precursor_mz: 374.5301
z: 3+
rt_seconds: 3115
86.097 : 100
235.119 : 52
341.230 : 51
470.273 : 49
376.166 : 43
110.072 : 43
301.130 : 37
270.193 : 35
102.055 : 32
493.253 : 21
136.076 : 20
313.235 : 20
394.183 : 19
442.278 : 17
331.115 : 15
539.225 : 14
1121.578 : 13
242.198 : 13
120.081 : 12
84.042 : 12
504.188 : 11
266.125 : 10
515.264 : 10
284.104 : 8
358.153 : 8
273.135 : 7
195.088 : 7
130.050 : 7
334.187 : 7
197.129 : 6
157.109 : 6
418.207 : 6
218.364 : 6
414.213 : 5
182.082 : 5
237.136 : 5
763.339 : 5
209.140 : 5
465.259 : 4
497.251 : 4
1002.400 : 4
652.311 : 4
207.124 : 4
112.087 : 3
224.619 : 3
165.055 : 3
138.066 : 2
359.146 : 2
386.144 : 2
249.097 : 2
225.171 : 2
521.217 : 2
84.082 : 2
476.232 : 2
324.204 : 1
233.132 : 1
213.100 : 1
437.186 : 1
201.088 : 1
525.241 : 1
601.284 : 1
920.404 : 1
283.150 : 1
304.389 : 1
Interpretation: RLAELYHGY, probability 99%
PTMs: none
Formula: C52H76N14O14
Theoretical neutral mass: 1120.5665 Da
Precursor mass error: +1.7 ppm
Intensity explained: 67%
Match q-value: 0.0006
Organism: Homo sapiens
Measured neutral mass: 1120.568 Da
Fragment annotation: {"y1": 182.082, "y3": 376.166, "y4": 539.225, "y5": 652.311, "b2": 270.193, "b3": 341.230, "b4": 470.273, "y3-H2O": 358.153, "y4-H2O": 521.217, "y6-H2O": 763.339, "b3-NH3": 324.204, "a2": 242.198, "a3": 313.235, "a4": 442.278, "p": 1121.578, "internal HG": 195.088, "internal AE": 201.088, "internal YH-CO": 273.135, "internal YH": 301.130, "internal LYH": 414.213, "L/I immonium": 86.097, "E immonium": 102.055, "H immonium": 110.072, "R-NH3 immonium": 112.087, "Y immonium": 136.076}

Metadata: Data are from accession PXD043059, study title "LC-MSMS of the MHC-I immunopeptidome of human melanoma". The sample was sourced from Homo sapiens. Conditions of this sample: extract: MHC class I immunoprecipitated peptides. No protease was used to prepare these peptides. Measurements were performed with orbitrap as the instrument.